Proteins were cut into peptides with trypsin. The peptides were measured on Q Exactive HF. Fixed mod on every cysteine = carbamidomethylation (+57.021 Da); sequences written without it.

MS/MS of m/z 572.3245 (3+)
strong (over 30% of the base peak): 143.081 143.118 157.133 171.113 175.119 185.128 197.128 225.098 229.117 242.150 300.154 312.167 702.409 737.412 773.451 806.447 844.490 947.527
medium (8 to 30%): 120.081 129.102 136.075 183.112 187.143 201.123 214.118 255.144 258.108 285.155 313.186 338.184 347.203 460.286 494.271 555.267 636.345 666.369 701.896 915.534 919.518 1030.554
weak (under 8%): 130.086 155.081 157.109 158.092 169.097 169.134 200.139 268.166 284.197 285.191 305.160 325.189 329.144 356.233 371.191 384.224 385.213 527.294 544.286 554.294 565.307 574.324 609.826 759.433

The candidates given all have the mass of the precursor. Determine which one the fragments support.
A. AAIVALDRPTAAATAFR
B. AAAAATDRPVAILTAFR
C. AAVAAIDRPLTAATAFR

Which one? C, AAVAAIDRPLTAATAFR. Matching b and y ions: 5 for A, 5 for B and 13 for C.

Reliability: 99%
Identified fragments: imm. F = 120.08 | b2 = 143.08 | y1-18 = 157.11 | y1-17 = 158.09 | y1 = 175.12 | b3 = 242.15 | a4 = 285.19 | int(AID) = 300.15 | y2-17 = 305.16 | b4 = 313.19 | int(AAID) = 371.19 | b5 = 384.22 | y4 = 494.27 | y5 = 565.31 | y11(2+) = 609.83 | y6 = 636.35 | y12(2+) = 666.37 | y13(2+) = 701.90 | y14(2+) = 737.41 | y9 = 947.53